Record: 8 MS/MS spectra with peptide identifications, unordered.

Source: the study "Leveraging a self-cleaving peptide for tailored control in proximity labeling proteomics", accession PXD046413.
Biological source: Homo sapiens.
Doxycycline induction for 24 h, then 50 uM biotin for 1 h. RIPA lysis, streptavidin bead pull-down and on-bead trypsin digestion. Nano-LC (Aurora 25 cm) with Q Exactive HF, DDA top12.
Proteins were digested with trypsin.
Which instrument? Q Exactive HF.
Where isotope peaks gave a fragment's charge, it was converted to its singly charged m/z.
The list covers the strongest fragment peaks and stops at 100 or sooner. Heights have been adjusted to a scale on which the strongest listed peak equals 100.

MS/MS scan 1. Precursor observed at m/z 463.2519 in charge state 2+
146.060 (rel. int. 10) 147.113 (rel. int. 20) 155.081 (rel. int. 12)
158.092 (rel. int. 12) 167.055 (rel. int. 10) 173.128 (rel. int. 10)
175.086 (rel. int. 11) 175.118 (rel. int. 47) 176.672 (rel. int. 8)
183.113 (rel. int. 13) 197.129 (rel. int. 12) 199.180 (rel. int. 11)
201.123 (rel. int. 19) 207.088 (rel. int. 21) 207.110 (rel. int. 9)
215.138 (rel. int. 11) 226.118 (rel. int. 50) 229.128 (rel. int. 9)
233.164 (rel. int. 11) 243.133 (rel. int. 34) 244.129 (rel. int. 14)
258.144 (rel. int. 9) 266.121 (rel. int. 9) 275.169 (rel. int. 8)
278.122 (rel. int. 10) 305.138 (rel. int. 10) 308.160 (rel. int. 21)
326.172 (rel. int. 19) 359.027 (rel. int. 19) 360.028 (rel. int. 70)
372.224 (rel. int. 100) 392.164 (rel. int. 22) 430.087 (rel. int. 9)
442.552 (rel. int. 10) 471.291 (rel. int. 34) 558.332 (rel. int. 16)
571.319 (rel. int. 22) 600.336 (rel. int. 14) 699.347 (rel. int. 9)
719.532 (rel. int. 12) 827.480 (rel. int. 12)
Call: [Gln->pyro-Glu]-QTLEVPQK
Estimated confidence: 0.98
Theoretical neutral mass: 924.4916 Da; Source protein: G patch domain-containing protein 1 (GPATCH1, Q9BRR8); Protein's organism: Homo sapiens
Fragment annotation: 372.224 y3 | 471.291 y4 | 308.160 b3-H2O | 147.113 y1 | 326.172 b3 | 600.336 y5 | 258.144 y2-NH3 | 275.169 y2

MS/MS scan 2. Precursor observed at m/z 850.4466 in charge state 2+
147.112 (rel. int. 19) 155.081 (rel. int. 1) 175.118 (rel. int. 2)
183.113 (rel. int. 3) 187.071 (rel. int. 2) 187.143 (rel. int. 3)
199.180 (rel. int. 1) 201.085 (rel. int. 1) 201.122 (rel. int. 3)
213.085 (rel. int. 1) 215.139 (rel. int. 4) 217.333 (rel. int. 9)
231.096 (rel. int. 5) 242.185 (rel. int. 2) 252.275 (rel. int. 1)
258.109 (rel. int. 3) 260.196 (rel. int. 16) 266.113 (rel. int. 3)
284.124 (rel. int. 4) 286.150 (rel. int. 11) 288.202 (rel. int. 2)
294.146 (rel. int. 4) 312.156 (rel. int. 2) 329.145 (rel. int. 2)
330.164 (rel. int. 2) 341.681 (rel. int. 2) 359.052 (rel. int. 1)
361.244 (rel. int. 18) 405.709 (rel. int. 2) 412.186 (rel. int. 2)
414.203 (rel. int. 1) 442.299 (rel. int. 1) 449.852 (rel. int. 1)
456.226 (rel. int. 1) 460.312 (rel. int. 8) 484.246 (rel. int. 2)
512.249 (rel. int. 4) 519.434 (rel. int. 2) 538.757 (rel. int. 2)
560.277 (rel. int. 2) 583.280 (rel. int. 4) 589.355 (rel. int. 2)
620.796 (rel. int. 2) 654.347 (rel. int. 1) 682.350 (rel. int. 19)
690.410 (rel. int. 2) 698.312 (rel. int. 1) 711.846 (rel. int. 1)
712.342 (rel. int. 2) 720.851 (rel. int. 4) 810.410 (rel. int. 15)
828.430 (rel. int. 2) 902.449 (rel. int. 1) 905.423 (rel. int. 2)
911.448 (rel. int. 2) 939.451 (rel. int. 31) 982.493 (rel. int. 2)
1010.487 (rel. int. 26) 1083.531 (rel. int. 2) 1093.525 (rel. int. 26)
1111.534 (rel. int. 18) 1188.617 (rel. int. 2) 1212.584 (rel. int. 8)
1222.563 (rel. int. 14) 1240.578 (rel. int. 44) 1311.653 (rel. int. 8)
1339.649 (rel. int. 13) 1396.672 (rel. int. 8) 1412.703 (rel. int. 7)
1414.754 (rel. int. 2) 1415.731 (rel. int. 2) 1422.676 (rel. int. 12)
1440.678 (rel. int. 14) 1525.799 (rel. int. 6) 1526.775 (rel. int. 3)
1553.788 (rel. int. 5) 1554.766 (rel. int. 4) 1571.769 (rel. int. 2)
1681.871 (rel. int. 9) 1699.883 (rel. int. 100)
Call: ESRGGVLEPEGTVEIK
Estimated confidence: 0.85
Theoretical neutral mass: 1698.8788 Da; Source protein: Acetyl-CoA carboxylase 2 (ACACB, O00763); Protein's organism: Homo sapiens
Fragment annotation: 1699.883 precursor | 1093.525 b11-H2O | 147.112 y1 | 682.350 b7-NH3 | 1111.534 b11 | 260.196 y2 | 810.410 b8-H2O | 1440.678 b14 | 1422.676 b14-H2O | 1311.653 b13 | 1212.584 b12 | 1412.703 a14 | 1553.788 b15 | 284.124 int(PEG) | 720.851 b14^2+ | 266.113 int(PEG-H2O) | 242.185 y2-H2O | 312.156 int(TVE-H2O) | 405.709 b8-H2O^2+ | 330.164 int(TVE) | 589.355 y5 | 828.430 b8 | 712.342 b14-NH3^2+ | 711.846 b14-H2O^2+

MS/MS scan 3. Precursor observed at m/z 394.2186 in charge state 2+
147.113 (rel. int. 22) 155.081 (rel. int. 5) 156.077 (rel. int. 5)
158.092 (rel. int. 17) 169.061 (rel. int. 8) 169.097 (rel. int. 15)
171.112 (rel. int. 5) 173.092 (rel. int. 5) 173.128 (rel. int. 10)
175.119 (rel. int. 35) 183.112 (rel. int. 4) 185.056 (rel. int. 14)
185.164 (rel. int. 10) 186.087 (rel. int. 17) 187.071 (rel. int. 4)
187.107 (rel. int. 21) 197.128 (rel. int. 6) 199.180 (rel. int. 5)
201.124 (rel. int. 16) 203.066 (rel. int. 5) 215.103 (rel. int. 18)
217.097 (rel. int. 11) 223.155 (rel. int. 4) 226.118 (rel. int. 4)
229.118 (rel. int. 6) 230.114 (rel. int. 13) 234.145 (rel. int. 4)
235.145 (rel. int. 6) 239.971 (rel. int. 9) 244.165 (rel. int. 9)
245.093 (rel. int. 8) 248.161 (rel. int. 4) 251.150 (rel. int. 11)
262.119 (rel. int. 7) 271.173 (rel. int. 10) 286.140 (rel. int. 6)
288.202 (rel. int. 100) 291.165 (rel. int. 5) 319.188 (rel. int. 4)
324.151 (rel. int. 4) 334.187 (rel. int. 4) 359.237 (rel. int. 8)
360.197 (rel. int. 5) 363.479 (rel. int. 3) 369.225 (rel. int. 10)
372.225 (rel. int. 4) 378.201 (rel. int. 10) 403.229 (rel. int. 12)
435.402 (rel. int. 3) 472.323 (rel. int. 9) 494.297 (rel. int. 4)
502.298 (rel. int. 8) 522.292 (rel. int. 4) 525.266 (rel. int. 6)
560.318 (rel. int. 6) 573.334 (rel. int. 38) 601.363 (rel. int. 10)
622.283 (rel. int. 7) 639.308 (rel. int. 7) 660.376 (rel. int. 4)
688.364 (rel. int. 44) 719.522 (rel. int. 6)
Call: VDAVDLR
Estimated confidence: 0.99
Theoretical neutral mass: 786.4236 Da; Source protein: Zinc finger FYVE domain-containing protein 16 (ZFYVE16, Q7Z3T8); Protein's organism: Homo sapiens
Fragment annotation: 288.202 y2 | 688.364 y6 | 573.334 y5 | 175.119 y1 | 187.107 a2 | 215.103 b2 | 158.092 y1-NH3 | 201.124 int(DL-CO) | 403.229 y3 | 271.173 y2-NH3 | 502.298 y4 | 286.140 b3 | 229.118 int(DL) | 171.112 int(AV) | 187.071 int(DA)

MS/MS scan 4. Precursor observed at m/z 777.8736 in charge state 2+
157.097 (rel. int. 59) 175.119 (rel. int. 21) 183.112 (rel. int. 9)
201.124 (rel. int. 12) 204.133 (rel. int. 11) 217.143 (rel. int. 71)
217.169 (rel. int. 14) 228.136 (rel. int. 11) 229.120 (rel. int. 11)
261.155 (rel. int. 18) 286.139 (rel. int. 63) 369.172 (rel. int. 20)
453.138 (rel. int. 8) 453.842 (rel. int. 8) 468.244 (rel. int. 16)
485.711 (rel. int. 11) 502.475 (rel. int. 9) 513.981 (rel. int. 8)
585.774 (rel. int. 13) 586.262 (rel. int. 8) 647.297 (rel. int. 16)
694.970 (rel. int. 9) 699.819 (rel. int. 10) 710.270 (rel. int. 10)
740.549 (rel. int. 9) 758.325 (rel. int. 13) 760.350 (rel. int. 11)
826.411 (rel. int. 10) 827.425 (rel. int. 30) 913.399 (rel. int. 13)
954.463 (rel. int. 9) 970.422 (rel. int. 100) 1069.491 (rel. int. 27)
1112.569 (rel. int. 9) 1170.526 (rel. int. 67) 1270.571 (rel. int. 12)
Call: GVEVTVGHEQEEGGK
Estimated confidence: 0.99
Theoretical neutral mass: 1553.7322 Da; Source protein: Glutamine amidotransferase-like class 1 domain-containing protein 3, mitochondrial (GATD3, P0DPI2); Protein's organism: Homo sapiens
Fragment annotation: 970.422 y9 | 1170.526 y11 | 286.139 b3 | 157.097 b2 | 1069.491 y10 | 261.155 y3 | 647.297 y6 | 468.244 b5-H2O | 585.774 y11^2+ | 758.325 y7-H2O | 913.399 y8 | 201.124 int(VT) | 485.711 y9^2+ | 204.133 y2 | 699.819 y13^2+ | 183.112 int(VT-H2O)

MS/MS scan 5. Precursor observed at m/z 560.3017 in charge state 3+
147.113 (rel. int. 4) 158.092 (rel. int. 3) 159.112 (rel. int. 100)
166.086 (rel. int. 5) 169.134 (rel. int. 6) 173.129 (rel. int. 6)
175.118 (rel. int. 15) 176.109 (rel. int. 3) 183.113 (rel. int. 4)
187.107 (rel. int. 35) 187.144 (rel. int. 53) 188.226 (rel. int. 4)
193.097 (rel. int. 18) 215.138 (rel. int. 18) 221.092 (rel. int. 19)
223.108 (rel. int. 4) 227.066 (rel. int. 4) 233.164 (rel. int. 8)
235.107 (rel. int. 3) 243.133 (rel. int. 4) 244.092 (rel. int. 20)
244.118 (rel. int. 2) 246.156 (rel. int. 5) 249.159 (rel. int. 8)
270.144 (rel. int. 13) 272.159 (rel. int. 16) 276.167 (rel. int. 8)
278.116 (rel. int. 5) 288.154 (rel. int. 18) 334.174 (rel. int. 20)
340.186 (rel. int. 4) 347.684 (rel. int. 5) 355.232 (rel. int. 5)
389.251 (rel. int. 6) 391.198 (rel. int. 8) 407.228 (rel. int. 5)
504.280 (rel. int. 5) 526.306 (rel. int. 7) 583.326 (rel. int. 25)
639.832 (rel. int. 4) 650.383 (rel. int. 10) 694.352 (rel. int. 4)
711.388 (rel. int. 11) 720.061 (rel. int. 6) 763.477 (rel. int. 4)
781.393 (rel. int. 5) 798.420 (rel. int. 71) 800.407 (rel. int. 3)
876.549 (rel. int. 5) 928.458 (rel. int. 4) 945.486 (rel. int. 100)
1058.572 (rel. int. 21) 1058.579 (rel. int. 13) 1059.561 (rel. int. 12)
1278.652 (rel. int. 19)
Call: SVTLGYLFSQGHLTR
Estimated confidence: 0.99
Theoretical neutral mass: 1677.8839 Da; Source protein: Double-stranded RNA-specific adenosine deaminase (ADAR, P55265); Protein's organism: Homo sapiens
Fragment annotation: 159.112 a2 | 945.486 y8 | 798.420 y7 | 187.144 int(TL-CO) | 187.107 b2 | 583.326 y5 | 1058.572 y9 | 334.174 int(LGY) | 221.092 int(GY) | 1278.652 y11 | 288.154 b3 | 215.138 int(TL) | 193.097 int(GY-CO) | 272.159 int(TLG) | 175.118 y1 | 270.144 b3-H2O | 711.388 y6 | 391.198 y7-NH3^2+ | 276.167 y2 | 526.306 y4 | 389.251 y3 | 347.684 y6-NH3^2+ | 781.393 y7-NH3 | 928.458 y8-NH3 | 639.832 y11^2+ | 694.352 y6-NH3 | 235.107 int(FS) | 158.092 y1-NH3

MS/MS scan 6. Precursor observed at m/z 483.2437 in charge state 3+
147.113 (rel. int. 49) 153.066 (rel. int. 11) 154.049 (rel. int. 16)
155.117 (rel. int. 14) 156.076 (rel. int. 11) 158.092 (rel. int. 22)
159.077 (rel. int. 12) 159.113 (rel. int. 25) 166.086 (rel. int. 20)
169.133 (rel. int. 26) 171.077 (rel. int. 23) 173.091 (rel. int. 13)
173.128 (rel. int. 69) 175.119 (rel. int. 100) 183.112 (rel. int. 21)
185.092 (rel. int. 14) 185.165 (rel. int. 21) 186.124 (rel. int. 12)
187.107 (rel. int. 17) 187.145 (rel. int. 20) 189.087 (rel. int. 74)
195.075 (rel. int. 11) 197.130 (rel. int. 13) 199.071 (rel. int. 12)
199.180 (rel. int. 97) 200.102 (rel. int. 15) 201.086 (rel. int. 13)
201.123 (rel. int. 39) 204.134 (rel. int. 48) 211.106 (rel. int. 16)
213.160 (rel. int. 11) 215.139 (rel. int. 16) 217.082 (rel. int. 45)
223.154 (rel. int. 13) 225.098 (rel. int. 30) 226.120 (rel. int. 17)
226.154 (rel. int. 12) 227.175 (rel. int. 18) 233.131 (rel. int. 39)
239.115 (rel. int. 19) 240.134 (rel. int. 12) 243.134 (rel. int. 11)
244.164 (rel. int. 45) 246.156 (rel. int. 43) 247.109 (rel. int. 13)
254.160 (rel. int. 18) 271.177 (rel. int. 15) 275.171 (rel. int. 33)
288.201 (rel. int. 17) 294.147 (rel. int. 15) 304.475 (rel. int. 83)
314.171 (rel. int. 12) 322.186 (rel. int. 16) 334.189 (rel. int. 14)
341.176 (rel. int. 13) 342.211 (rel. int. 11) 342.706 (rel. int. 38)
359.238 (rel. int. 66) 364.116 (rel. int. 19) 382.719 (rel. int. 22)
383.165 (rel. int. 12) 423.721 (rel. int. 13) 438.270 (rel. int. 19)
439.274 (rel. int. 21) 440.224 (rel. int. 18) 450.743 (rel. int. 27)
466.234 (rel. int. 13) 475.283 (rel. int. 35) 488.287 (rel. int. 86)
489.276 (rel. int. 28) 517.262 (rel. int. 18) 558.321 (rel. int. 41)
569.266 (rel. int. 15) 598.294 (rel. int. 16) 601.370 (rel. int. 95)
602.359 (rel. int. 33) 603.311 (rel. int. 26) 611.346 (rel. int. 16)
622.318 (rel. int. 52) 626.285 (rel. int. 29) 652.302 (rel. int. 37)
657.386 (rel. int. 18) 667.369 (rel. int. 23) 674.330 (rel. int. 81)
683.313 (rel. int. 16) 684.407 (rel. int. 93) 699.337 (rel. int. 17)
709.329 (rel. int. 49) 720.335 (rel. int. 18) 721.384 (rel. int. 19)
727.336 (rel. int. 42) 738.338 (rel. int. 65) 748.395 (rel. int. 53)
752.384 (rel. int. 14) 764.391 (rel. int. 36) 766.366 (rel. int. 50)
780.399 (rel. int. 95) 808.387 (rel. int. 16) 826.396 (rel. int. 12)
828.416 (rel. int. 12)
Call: RPGEEGTVM[Oxidation]SLAGK
Estimated confidence: 0.99
Theoretical neutral mass: 1446.7137 Da; Source protein: Mitochondrial import receptor subunit TOM40 homolog (TOMM40, O96008); Protein's organism: Homo sapiens
Fragment annotation: 622.318 y6 | 147.113 y1 | 709.329 b7-H2O | 204.134 y2 | 727.336 b7 | 558.321 y6-CH4SO | 475.283 y5 | 275.171 y3 | 626.285 b6 | 721.384 y7 | 440.224 b4 | 254.160 b2 | 187.107 y2-NH3 | 699.337 a7 | 808.387 b8-H2O | 598.294 a6 | 569.266 b5 | 186.124 y2-H2O | 826.396 b8

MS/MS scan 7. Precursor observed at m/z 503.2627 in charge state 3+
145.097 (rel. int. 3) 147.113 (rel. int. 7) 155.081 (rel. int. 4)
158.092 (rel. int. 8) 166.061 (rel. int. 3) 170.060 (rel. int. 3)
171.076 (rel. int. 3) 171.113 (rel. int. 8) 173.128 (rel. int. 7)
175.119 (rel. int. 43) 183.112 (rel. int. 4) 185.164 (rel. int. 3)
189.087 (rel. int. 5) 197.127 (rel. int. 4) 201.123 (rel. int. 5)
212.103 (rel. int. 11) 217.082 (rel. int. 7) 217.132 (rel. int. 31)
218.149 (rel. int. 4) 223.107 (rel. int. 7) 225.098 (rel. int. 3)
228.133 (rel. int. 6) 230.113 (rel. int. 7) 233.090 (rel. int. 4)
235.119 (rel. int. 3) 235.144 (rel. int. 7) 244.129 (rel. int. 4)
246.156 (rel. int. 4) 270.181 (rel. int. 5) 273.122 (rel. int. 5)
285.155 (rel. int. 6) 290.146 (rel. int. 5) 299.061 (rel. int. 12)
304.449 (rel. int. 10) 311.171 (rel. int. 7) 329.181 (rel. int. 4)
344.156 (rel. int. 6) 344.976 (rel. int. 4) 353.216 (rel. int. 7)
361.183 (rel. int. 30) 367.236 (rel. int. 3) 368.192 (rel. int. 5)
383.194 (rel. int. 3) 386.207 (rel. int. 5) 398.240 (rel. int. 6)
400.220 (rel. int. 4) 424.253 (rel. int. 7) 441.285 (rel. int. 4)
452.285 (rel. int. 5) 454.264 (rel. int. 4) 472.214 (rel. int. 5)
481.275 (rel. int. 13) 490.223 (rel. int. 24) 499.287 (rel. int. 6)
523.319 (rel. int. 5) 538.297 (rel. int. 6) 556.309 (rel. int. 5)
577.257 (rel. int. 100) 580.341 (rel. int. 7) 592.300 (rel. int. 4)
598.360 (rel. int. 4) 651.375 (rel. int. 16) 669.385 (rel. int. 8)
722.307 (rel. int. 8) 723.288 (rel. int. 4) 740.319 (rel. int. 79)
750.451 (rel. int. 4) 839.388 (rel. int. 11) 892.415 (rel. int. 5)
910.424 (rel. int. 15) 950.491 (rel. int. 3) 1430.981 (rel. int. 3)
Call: LGVQTVAVYSEADR
Estimated confidence: 0.99
Theoretical neutral mass: 1506.7678 Da; Source protein: Methylcrotonoyl-CoA carboxylase subunit alpha, mitochondrial (MCCC1, Q96RQ3); Protein's organism: Homo sapiens
Fragment annotation: 577.257 y5 | 740.319 y6 | 175.119 y1 | 361.183 y3 | 490.223 y4 | 651.375 b7-H2O | 910.424 y8 | 481.275 b5-H2O | 839.388 y7 | 212.103 int(QT-H2O) | 669.385 b7 | 722.307 y6-H2O | 158.092 y1-NH3 | 171.113 b2 | 173.128 int(TV-CO) | 217.082 int(SE) | 580.341 b6-H2O | 311.171 int(VQT-H2O) | 230.113 int(QT) | 344.156 y3-NH3 | 228.133 int(VQ) | 398.240 b4 | 499.287 b5 | 285.155 int(GVQ) | 201.123 int(TV) | 189.087 int(SE-CO) | 270.181 b3 | 290.146 y2 | 273.122 y2-NH3 | 892.415 y8-H2O | 472.214 y4-H2O | 329.181 int(VQT) | 183.112 int(TV-H2O) | 750.451 b8-H2O | 598.360 b6 | 400.220 int(QTVA) | 723.288 y6-NH3

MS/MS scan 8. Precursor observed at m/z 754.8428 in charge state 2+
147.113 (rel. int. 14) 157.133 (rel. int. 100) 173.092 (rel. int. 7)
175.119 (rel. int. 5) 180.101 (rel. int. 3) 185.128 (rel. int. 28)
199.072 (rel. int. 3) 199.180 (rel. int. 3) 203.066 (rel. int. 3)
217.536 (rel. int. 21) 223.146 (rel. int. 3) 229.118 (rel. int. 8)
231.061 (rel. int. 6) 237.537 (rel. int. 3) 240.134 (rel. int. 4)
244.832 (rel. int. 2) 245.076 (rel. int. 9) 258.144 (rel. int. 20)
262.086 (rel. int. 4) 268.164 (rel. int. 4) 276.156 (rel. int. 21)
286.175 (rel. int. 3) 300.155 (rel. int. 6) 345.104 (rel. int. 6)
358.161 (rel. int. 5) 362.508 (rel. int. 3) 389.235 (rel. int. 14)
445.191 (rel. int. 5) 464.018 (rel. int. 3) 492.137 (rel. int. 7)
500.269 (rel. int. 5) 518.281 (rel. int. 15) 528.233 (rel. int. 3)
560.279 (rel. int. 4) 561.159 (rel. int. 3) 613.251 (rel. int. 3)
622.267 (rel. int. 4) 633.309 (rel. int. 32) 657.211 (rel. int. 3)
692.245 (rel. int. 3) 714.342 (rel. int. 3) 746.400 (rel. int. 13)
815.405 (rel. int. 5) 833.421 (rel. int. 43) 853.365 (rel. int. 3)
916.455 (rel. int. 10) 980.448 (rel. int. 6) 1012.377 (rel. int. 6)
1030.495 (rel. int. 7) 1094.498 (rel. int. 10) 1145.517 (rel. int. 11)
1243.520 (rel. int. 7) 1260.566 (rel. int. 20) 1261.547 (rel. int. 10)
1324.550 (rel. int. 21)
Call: AIDDNM[Oxidation]SLDEIEK
Estimated confidence: 0.99
Theoretical neutral mass: 1507.6712 Da; Source protein: Carbamoyl-phosphate synthase [ammonia], mitochondrial (CPS1, P31327); Protein's organism: Homo sapiens
Fragment annotation: 157.133 a2 | 833.421 y7 | 633.309 y5 | 185.128 b2 | 1324.550 y11 | 276.156 y2 | 258.144 y2-H2O | 518.281 y4 | 147.113 y1 | 389.235 y3 | 746.400 y6 | 1094.498 y9 | 916.455 y8-CH4SO | 245.076 int(DE) | 229.118 int(ID) | 492.137 int(DDNM[Oxidation]) | 980.448 y8 | 300.155 b3 | 345.104 int(DDN) | 231.061 int(DD) | 500.269 y4-H2O | 445.191 int(SLDE) | 815.405 y7-H2O | 358.161 int(LDE) | 262.086 int(NM[Oxidation]) | 203.066 int(DD-CO)